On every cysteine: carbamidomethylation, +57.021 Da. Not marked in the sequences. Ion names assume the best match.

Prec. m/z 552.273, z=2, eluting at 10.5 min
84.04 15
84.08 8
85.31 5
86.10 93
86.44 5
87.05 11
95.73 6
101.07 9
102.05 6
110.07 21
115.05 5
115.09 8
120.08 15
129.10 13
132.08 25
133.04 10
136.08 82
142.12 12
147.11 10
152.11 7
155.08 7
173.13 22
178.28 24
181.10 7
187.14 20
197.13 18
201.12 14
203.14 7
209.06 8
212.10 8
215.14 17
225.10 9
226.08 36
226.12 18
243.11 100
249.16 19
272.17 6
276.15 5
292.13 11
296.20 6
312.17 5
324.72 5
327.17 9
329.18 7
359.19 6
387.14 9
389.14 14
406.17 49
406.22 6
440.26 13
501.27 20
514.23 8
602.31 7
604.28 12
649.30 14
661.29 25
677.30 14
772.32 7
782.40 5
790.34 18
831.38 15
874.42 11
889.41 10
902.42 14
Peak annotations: y1 +K (147.11), y5 (604.28), y6 +G (661.29), y7 +E (790.34), y8 +V (889.41), b2 +LT (215.14), y1-H2O (129.10), y2-NH3 (201.12), y3-H2O (329.18), y7-H2O (772.32), b2-H2O (197.13), b3-H2O (296.20), a2 (187.14), E-H2O immonium (84.04), K-NH3 immonium (84.08), L/I immonium (86.10), E immonium (102.05), C(cam) immonium (133.04)
Top candidate: LTVEGPCEAK
Certainty: very strong
Elemental formula: C46H78N12O17S; Backbone bonds with an ion: 5 of 9; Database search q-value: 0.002; Measured neutral mass: 1102.531 Da; Stretches of unproven order: L1-T2, P6-A9

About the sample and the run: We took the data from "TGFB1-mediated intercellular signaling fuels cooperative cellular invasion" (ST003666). Sample origin: Homo sapiens. The sample: material: conditioned medium; strain: follower subpopulation. The peptides come from proteins digested with trypsin. Instrument and fragmentation method: Thermo Orbitrap Fusion Lumos Tribrid, HCD.